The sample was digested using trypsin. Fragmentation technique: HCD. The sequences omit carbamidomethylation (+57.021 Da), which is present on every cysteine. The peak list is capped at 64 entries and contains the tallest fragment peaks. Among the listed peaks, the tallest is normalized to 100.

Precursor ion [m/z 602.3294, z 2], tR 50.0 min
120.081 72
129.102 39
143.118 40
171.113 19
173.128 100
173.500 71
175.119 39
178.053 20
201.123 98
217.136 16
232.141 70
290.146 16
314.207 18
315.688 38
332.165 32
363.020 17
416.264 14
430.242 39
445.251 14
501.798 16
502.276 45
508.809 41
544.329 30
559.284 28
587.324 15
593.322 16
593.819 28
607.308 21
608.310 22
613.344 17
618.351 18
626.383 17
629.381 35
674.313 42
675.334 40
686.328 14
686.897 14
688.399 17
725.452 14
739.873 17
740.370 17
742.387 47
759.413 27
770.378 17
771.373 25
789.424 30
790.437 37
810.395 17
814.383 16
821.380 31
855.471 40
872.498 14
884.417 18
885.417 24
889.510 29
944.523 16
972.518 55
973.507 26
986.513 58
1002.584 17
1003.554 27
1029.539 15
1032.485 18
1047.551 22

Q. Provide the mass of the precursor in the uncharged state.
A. It comes to 1202.644 Da, via (m/z − 1.00728) × 2.

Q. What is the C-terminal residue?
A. Arginine, R.

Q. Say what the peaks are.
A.
175.119,y1
232.141,y2
315.688,y5++
759.413,y6
872.498,y7
502.276,y8++
201.123,b2
332.165,b3
445.251,b4
972.518,b8
1029.539,b9
613.344,y5-NH3
742.387,y6-NH3
855.471,y7-NH3
986.513,y8-NH3
173.128,a2
944.523,a8
593.322,precursor-H2O++
593.819,precursor-NH3++

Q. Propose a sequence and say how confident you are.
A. SIMIEIREGR [0.99]

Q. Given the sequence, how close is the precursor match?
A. The mass error is +0.1 ppm, as the calculated m/z is 602.3293.

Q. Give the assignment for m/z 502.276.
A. Peak m/z 502.276 -> y8++: the last 8 residues (MIEIREGR), charge 2+.

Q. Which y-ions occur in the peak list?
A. y1, y2, y5, y6, y7 and y8.